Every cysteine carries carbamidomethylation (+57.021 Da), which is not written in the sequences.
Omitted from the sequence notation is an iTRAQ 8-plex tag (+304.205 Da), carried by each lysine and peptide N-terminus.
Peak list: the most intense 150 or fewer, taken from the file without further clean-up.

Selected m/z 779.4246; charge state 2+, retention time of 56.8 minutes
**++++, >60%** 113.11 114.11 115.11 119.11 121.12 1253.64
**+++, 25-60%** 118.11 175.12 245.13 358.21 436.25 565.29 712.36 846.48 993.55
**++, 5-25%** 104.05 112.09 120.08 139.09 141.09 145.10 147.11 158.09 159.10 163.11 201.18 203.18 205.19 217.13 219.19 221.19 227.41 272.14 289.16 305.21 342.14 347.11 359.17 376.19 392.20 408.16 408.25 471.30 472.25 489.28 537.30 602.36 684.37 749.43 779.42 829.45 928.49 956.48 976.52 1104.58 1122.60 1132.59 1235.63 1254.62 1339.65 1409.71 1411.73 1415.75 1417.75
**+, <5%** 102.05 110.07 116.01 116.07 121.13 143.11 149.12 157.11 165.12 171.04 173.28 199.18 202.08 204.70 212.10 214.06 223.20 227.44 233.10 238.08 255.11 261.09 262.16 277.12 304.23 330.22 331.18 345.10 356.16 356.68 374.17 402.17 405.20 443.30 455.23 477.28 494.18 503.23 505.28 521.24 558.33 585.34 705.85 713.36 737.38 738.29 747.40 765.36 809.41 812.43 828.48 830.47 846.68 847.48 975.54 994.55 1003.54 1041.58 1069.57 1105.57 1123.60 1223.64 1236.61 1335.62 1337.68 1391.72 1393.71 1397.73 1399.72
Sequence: MEFPFLLSNR - 99%
Monoisotopic mass: 1556.8328 Da
Precursor mass error: +1.2 ppm
Backbone bonds with an ion: 9 of 9
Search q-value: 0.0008
Stretches of unproven order: none
Fragment ions: 102.05 = immonium E, 104.05 = immonium M, 112.09 = immonium R-NH3, 113.11 = reporter ion, 114.11 = reporter ion, 115.11 = reporter ion, 118.11 = reporter ion, 119.11 = reporter ion, 121.12 = reporter ion, 157.11 = y1-H2O, 158.09 = y1-NH3, 175.12 = y1, 202.08 = int SN, 217.13 = int FP-CO, 245.13 = int FP, 272.14 = y2-NH3, 277.12 = int EF, 289.16 = y2, 358.21 = int PFL, 359.17 = y3-NH3, 374.17 = int EFP, 376.19 = y3, 392.20 = int FPF, 408.25 = a1, 436.25 = b1, 471.30 = int PFLL, 472.25 = y4-NH3, 489.28 = y4, 505.28 = int FPFL, 521.24 = int EFPF, 537.30 = a2, 558.33 = int PFLLS, 565.29 = b2, 585.34 = y5-NH3, 602.36 = y5, 684.37 = a3, 712.36 = b3, 713.36 = b3 isotope, 749.43 = y6, 779.42 = p^2+, 809.41 = b4, 828.48 = y7-H2O, 829.45 = y7-NH3, 846.48 = y7, 847.48 = y7 isotope, 928.49 = a5, 956.48 = b5, 975.54 = y8-H2O, 976.52 = y8-NH3, 993.55 = y8, 994.55 = y8 isotope, 1041.58 = a6, 1069.57 = b6, 1104.58 = y9-H2O, 1122.60 = y9, 1123.60 = y9 isotope

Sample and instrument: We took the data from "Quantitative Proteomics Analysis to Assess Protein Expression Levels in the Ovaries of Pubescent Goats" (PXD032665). Organism of origin: Capra hircus. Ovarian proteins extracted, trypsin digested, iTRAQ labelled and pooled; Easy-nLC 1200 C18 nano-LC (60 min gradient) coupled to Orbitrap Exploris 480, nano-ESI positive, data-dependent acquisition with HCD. Sample conditions: strain: Anhui white goat; material: ovary; itraq mix: prepubertal and pubertal ovaries. Protein digestion was performed with trypsin.